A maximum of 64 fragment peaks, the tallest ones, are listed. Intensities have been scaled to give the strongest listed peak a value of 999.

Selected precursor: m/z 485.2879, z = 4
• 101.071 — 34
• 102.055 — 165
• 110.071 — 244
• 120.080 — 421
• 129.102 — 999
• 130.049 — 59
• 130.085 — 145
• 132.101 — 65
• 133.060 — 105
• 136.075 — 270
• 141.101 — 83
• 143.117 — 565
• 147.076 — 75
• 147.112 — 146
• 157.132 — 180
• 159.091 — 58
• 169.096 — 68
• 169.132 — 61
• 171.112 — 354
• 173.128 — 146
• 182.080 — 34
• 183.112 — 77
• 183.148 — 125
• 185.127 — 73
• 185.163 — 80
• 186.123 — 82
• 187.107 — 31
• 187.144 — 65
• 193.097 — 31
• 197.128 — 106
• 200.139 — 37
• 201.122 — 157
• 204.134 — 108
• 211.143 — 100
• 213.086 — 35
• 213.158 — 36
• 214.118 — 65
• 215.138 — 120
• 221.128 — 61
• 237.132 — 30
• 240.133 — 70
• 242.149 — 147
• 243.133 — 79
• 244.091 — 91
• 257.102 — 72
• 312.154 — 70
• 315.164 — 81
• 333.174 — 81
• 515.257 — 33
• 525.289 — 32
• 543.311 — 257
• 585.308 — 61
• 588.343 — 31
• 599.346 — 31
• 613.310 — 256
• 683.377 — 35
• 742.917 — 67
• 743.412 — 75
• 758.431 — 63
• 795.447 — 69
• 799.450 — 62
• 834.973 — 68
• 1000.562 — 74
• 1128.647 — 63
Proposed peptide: VAVAIENLKEISKPIEGK
Confidence: 99%
Mods: none | Backbone bonds with an ion: 11 of 17 | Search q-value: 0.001 | Specificity: one end was not made by the enzyme | Stretches of unproven order: V1-A2, E6-L8, E10-I11, S12-K13, P14-I15
Labelled peaks: 102.06 = E immonium, 129.10 = y1-H2O+, 130.09 = y1-NH3+, 143.12 = a2+, 147.11 = y1+, 171.11 = b2+, 186.12 = y2-H2O+, 187.11 = y2-NH3+, 204.13 = y2+, 242.15 = internal-AVA, 315.16 = y3-H2O+, 333.17 = y3+, 543.31 = y5+, 742.92 = y13++, 743.41 = y13++ M+1, 758.43 = y7+, 799.45 = y14++, 834.97 = y15++, 1000.56 = y9+, 1128.65 = y10+

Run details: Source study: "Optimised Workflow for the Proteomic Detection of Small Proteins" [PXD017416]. Derived from Bacillus subtilis subsp. subtilis str. 168. Sample conditions: strain: 168 trp+; material: cells (intracellular proteins); extract: Lys-C digest; method: Q Exactive, HCD. Fragmentation: HCD.